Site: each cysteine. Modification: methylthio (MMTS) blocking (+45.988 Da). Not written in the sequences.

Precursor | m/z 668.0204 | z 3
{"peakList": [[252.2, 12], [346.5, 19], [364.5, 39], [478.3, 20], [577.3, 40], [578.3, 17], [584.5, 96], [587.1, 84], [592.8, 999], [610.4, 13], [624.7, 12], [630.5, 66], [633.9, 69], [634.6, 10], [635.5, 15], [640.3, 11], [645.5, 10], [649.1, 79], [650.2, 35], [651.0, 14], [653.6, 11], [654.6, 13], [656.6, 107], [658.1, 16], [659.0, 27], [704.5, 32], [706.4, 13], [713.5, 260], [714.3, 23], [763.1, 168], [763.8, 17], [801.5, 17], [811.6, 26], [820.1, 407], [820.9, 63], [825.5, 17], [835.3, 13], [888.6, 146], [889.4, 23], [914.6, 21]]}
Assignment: LIHNVEEPTGGIANRPER, almost certain
Calculated monoisotopic mass: 2001.0392 Da | Share of listed intensity explained: 78% | Backbone bonds with an ion: 7 of 17 | Source protein: PDZ domain-containing protein (BEMITA_LOCUS6348, A0A9P0A9Y2) | Taxon: Bemisia tabaci | Measured neutral mass: 2001.039 Da
Explained peaks: b4 (478.3), b5 (577.3), b5 13C (578.3), y11(2+) (584.5), y16-H2O(3+) or y16-NH3(3+) (587.1), y16(3+) (592.8), y17(3+) (630.5), y12(2+) (649.1), y13-H2O(2+) (704.5), y13(2+) (713.5), y14(2+) (763.1), y15(2+) (820.1), y16(2+) (888.6)

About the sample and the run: The sample comes from Bemisia tabaci. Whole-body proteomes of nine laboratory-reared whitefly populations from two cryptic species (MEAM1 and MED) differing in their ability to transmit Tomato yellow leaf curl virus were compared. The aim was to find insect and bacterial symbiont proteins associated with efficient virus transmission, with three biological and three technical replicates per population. The sample: material: whole adult insects; medium: cotton seedlings. Digest: trypsin. Analysis was carried out on LTQ Orbitrap Velos. Fragments were measured at unit resolution, so match them within 0.5 m/z.